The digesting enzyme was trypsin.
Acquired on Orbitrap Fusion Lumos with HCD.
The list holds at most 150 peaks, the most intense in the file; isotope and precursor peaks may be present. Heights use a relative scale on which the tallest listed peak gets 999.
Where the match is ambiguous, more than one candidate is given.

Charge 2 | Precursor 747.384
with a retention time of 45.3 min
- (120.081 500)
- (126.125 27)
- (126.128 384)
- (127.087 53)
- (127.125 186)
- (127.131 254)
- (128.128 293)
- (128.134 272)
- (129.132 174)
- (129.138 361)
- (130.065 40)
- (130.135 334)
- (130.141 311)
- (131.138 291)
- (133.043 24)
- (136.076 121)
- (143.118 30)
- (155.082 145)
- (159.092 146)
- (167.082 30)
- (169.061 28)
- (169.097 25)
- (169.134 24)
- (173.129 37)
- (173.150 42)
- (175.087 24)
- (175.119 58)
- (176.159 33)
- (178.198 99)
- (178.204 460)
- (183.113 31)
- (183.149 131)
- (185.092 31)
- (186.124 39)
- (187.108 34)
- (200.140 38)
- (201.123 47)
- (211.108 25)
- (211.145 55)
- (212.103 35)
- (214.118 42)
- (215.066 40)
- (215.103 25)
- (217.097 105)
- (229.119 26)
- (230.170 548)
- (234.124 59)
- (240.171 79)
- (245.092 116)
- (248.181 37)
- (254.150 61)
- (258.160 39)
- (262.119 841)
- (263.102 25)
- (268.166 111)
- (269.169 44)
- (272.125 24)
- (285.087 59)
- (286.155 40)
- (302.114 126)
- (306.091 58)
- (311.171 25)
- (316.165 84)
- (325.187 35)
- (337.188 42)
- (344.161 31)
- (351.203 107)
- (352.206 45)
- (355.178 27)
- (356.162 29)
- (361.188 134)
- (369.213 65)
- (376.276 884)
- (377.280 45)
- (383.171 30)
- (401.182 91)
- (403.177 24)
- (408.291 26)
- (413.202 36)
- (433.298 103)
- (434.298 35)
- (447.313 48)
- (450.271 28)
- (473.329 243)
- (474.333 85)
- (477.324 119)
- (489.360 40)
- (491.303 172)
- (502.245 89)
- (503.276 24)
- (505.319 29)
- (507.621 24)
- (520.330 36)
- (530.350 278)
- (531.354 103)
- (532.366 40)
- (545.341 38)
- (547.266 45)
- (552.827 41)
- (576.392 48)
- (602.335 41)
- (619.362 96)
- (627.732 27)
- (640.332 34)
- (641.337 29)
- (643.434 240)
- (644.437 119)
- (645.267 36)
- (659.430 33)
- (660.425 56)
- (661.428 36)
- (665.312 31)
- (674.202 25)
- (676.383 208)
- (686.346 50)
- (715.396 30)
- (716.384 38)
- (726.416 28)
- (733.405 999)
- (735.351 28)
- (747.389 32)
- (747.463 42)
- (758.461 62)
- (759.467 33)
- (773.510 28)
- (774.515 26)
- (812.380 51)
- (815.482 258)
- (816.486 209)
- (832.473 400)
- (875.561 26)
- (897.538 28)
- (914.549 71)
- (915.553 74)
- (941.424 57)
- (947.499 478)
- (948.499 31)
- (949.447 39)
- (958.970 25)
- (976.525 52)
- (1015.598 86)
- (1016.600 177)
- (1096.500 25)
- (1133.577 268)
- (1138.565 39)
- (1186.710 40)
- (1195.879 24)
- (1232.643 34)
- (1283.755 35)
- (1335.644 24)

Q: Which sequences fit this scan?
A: FNVWDVGGQDK[TMT6plex]
Estimated probability: 99%

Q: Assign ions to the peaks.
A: 120.081 [immonium F], 126.125 [reporter], 126.128 [reporter], 127.125 [reporter], 127.131 [reporter], 128.128 [reporter], 128.134 [reporter], 129.132 [reporter], 129.138 [reporter], 130.135 [reporter], 130.141 [reporter], 131.138 [reporter], 159.092 [immonium W], 186.124 [int NV-CO], 187.108 [int DV-CO], 214.118 [int NV], 215.103 [int DV], 230.170 [cleaved tag], 234.124 [a2], 245.092 [b2-NH3], 258.160 [int VW-CO], 262.119 [b2], 272.125 [int DVG], 286.155 [int VW], 302.114 [int WD], 344.161 [b3-NH3], 361.188 [b3], 376.276 [y1], 377.280 [y1+i], 401.182 [int VWD], 491.303 [y2], 547.266 [b4], 602.335 [y3-NH3], 619.362 [y3], 645.267 [b5-NH3], 676.383 [y4], 715.396 [y5-H2O], 716.384 [y5-NH3], 733.405 [y5], 747.389 [prec^2], 832.473 [y6], 947.499 [y7], 948.499 [y7+i], 1133.577 [y8], 1232.643 [y9]

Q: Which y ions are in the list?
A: y1, y2, y3, y4, y5, y6, y7, y8 and y9.

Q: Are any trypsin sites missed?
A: Missed cleavages: none.